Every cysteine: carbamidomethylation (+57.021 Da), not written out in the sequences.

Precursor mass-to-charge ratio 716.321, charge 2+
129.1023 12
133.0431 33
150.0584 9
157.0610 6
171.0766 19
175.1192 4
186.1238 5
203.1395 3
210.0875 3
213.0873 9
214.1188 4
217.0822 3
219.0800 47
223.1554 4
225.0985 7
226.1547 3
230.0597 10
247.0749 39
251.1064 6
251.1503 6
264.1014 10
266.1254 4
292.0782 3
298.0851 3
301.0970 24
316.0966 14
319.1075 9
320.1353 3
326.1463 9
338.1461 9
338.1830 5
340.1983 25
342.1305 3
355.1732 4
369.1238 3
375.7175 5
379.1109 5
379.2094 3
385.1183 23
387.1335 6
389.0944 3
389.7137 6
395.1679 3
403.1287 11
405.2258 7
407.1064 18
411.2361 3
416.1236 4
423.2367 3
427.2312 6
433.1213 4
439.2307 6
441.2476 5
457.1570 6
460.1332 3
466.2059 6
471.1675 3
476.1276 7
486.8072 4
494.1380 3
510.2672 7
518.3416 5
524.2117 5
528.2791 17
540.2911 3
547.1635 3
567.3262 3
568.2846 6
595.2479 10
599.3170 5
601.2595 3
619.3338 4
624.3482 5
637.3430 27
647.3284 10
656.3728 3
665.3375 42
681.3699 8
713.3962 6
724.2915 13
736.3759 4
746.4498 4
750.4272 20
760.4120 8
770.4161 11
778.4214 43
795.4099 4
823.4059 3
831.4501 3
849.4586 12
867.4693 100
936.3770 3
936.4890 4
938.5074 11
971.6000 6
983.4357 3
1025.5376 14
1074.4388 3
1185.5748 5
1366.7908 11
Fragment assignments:
203.14: y2 +IA
340.20: y3 +H
427.23: y4 +S
528.28: y5 +T
656.37: y6 +K
713.40: y7 +G
770.42: y8 +G
867.47: y9 +P
938.51: y10 +A
1025.54: y11 +S
1185.57: y12 +C
247.07: b2 +DM
407.11: b3 +C
494.14: b4 +S
510.27: y5-H2O
849.46: y9-H2O
389.09: b3-H2O
476.13: b4-H2O
547.16: b5-H2O
1074.44: b11-H2O
219.08: a2
379.11: a3
301.10: int(CSA-H2O)
319.11: int(CSA)
326.15: int(TSH)
338.18: int(SHI)
439.23: int(TSHI)
441.25: int(PGGKT)
133.04: immonium C(cam)
Call: DMCSAPGGKTSHIA
Probability correct: 99%
Modifications: only the fixed ones; Chemical formula: C57H94N18O21S2; Theoretical neutral mass: 1430.6282 Da; Backbone bonds with an ion: 11 of 13; Source protein: 26S rRNA (cytosine-C(5))-methyltransferase nsun-1 (nsun-1, Q9TYV5); Residues: 311-324; Species: Caenorhabditis elegans; Neutral mass: 1430.627 Da; Termini: one end was not made by the enzyme

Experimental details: Species: Caenorhabditis elegans. Experimental condition: strain: syp-4::ha(ie29); gfp::cosa-1(meIs8); genotype: HA-tagged SYP-4, GFP-tagged COSA-1; material: meiotic nuclei from germline; time: young adult (48 hours after L1); medium: peptone-enriched nematode growth medium with E. coli OP50; treatment: bait: anti-HA antibody (SYP-4::HA); extract: anti-HA immunoprecipitation, in-gel digestion. Proteins were digested with chymotrypsin.